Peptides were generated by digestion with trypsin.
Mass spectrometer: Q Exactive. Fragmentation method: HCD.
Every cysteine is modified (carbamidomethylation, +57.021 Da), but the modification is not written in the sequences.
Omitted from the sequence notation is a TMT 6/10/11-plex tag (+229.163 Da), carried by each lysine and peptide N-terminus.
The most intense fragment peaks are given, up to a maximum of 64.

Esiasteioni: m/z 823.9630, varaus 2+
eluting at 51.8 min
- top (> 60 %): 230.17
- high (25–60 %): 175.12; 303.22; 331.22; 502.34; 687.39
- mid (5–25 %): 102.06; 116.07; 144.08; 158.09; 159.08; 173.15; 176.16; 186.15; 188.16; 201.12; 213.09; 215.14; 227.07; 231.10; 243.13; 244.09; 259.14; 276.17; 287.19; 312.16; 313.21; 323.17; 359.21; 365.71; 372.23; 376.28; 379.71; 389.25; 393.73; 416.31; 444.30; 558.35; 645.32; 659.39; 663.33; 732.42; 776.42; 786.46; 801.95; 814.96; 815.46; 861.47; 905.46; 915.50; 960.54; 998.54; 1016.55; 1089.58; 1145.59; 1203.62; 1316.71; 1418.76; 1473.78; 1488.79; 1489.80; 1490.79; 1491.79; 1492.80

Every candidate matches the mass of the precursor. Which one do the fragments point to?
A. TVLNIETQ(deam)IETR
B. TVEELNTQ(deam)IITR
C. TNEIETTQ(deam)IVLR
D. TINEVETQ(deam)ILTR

It is D, TINEVETQ(deam)ILTR. b and y ions that find a matching peak: 4 for A, 10 for B, 5 for C and 18 for D.

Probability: 99%
Explained peaks:
| m/z | ion |
|---|---|
| 175.12 | y1+ |
| 276.17 | y2+ |
| 389.25 | y3+ |
| 502.34 | y4+ |
| 732.42 | y6+ |
| 861.47 | y7+ |
| 960.54 | y8+ |
| 1089.58 | y9+ |
| 1203.62 | y10+ |
| 1316.71 | y11+ |
| 331.22 | b1+ |
| 444.30 | b2+ |
| 558.35 | b3+ |
| 687.39 | b4+ |
| 786.46 | b5+ |
| 915.50 | b6+ |
| 1016.55 | b7+ |
| 1145.59 | b8+ |
| 158.09 | y1-NH3+ |
| 259.14 | y2-NH3+ |
| 372.23 | y3-NH3+ |
| 998.54 | b7-H2O+ |
| 303.22 | a1+ |
| 416.31 | a2+ |
| 659.39 | a4+ |
| 814.96 | prec-H2O++ |
| 815.46 | prec-NH3++ |
| 213.09 | int ET-H2O |
| 215.14 | int LT |
| 231.10 | int ET |
| 243.13 | int Q(deam)I |
| 244.09 | int NE |
| 102.06 | E immonium |
| 230.17 | cleaved tag |